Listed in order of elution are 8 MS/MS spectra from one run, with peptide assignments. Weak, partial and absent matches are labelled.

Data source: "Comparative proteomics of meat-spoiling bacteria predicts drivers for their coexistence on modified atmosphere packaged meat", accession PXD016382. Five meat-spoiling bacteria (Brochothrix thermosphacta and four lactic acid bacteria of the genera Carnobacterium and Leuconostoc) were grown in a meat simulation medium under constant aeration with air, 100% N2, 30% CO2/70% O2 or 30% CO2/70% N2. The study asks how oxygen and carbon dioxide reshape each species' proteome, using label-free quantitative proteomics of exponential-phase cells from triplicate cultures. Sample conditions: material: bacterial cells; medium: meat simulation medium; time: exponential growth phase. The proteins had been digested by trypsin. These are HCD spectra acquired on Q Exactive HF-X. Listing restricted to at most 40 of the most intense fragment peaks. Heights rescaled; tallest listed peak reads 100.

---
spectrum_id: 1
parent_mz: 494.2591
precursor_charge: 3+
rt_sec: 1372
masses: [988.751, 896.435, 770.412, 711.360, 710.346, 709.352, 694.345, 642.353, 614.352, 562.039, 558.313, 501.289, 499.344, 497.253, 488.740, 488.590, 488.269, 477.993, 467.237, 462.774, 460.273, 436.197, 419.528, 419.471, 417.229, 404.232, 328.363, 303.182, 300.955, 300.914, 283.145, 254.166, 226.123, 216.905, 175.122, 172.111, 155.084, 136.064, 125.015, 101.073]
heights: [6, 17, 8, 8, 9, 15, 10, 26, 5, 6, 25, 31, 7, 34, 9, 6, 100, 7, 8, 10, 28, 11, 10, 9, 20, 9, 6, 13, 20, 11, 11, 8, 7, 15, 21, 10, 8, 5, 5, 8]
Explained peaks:
- y1, 175.122
- y2, 303.182
- y3, 404.232
- y4, 501.289
- y5, 558.313
- y6, 711.360
- y8, 896.435
- y9++, 497.253
- b2, 254.166
- b3, 417.229
- b4, 488.269
- b6, 642.353
- b7, 770.412
- y6-NH3, 694.345
- y9-NH3++, 488.740
- a4, 460.273
- a6, 614.352
- precursor-NH3+++, 488.590
- internal PG, 155.084
- internal APG, 226.123
- internal PGQ, 283.145
- internal PGQH(+15.99), 436.197
- imm Q, 101.073
Candidate peptides:
  RPYAPGQH(+15.99)GPTQR (75%)
Measured neutral mass: 1479.755 Da

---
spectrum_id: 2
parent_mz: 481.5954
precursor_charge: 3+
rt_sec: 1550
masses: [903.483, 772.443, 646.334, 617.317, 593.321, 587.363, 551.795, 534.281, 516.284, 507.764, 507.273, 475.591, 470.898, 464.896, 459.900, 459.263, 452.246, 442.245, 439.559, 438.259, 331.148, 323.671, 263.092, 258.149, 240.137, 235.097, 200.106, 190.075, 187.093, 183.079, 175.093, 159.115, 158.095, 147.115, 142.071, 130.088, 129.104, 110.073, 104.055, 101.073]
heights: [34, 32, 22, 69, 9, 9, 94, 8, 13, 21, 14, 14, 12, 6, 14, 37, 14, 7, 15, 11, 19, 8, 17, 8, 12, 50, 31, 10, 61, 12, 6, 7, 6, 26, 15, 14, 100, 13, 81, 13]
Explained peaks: none
Candidate peptides: unassigned
Measured neutral mass: 1441.764 Da

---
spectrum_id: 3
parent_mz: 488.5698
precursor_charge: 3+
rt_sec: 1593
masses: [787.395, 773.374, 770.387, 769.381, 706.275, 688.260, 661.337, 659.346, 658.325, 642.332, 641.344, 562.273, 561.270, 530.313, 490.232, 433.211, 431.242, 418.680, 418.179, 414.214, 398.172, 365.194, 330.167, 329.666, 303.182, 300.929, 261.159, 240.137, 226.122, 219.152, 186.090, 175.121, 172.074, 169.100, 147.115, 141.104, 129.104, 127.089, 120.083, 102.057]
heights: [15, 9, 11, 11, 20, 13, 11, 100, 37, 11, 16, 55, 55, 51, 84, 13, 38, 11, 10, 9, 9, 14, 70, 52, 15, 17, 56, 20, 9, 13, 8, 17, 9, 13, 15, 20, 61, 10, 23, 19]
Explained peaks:
- y1, 175.121
- y2, 303.182
- y3, 431.242
- y4, 530.313
- b6, 706.275
- y3-NH3, 414.214
- y5-H2O, 641.344
- y5-NH3, 642.332
- y11-NH3++, 658.325
- imm E, 102.057
Candidate peptides:
  MKEDDSVEVQQR (99%)
Modified residues: none | Measured neutral mass: 1462.688 Da

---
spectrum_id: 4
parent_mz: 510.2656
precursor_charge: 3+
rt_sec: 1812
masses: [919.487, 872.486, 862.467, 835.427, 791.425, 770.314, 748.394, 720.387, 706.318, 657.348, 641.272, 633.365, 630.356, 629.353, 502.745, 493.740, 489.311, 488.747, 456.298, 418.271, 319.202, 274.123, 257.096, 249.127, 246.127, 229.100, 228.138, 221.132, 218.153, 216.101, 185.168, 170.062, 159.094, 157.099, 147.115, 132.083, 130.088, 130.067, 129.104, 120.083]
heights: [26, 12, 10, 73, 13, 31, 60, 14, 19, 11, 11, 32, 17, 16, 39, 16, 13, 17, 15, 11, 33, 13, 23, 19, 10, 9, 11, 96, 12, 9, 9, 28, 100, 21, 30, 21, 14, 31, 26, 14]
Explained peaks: none
Candidate peptides: unidentified
Measured neutral mass: 1527.775 Da

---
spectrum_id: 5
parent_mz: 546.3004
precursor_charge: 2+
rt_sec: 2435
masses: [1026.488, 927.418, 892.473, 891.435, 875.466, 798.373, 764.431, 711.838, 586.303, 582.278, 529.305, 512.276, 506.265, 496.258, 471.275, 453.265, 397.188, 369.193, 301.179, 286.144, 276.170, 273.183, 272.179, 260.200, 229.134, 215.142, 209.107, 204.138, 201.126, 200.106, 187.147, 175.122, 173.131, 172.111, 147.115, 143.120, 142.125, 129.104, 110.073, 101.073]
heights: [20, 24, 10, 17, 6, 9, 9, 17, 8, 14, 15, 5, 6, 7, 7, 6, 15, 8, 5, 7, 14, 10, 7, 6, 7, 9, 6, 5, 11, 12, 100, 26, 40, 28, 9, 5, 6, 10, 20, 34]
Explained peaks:
- y1, 147.115
- y6, 764.431
- y7, 892.473
- b2, 200.106
- y7-NH3, 875.466
- a1, 101.073
- a2, 172.111
Candidate peptides:
  (+57.02)-AAQFIEEVK (30%)
Measured neutral mass: 1090.586 Da

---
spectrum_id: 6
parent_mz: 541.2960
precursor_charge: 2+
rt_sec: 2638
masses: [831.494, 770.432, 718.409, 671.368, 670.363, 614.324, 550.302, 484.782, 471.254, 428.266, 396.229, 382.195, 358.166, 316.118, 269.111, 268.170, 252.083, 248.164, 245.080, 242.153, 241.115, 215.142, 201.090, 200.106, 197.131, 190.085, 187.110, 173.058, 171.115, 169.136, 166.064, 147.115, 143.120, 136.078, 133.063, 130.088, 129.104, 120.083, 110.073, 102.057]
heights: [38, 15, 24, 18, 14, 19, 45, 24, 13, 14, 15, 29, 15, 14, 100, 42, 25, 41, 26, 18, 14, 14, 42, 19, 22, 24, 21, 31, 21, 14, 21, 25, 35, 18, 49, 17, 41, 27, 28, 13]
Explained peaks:
- y1, 147.115
- y2, 248.164
- b2, 269.111
- b3, 382.195
- y1-NH3, 130.088
- a2, 241.115
- imm H, 110.073
Candidate peptides:
  MHILD(-18.01)EITK (60%)
  MHILDE(-18.01)ITK (25%)
These differ only in where the modification sits.
Measured neutral mass: 1080.577 Da

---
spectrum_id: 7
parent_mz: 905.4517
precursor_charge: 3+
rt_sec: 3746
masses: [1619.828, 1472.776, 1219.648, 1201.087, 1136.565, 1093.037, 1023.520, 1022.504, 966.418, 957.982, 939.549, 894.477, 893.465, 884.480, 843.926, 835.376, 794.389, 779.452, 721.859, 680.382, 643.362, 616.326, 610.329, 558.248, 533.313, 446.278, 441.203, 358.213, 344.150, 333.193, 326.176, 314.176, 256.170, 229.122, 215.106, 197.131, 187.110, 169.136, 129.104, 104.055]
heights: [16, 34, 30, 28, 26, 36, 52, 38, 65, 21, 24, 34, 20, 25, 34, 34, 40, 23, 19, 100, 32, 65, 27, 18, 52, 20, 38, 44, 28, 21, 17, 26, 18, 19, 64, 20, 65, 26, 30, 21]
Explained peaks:
- y5, 643.362
- y13++, 794.389
- y14++, 843.926
- y15++, 893.465
- y16++, 957.982
- y17++, 1022.504
- y19++, 1136.565
- y20++, 1201.087
- b2, 215.106
- b3, 314.176
- b5, 558.248
- a2, 187.110
- internal VVG, 256.170
- internal VED, 344.150
Candidate peptides:
  DVVEDIEEVVGNW(+15.99)NQSIEPDKQR (35%)
Measured neutral mass: 2713.333 Da

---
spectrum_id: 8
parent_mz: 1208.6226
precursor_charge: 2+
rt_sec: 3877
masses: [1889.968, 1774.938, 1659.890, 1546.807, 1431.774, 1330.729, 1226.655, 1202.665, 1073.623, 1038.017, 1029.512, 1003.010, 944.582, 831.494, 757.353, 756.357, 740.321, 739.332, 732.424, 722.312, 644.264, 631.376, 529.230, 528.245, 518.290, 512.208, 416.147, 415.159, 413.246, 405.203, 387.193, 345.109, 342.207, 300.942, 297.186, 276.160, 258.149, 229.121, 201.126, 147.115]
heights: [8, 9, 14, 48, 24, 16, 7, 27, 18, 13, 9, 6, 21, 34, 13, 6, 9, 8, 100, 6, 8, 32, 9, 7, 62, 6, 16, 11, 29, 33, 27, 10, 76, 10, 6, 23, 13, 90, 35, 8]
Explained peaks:
- y1, 147.115
- y2, 276.160
- y3, 405.203
- y4, 518.290
- y5, 631.376
- y6, 732.424
- y7, 831.494
- y8, 944.582
- y9, 1073.623
- y10, 1202.665
- y11, 1330.729
- y12, 1431.774
- y13, 1546.807
- y14, 1659.890
- y18++, 1038.017
- b2, 229.121
- b3, 342.207
- b4, 413.246
- b7, 757.353
- y2-H2O, 258.149
- y3-H2O, 387.193
- y18-NH3++, 1029.512
- b7-H2O, 739.332
- b7-NH3, 740.321
- a2, 201.126
- internal NN(+0.98)D, 345.109
- internal ANN(+0.98)D, 416.147
Candidate peptides:
  DLIANN(+0.98)DIDTQEELVTLLEEK (55%)
  DLIAN(+0.98)NDIDTQEELVTLLEEK (40%)
These differ only in where the modification sits.
Measured neutral mass: 2415.231 Da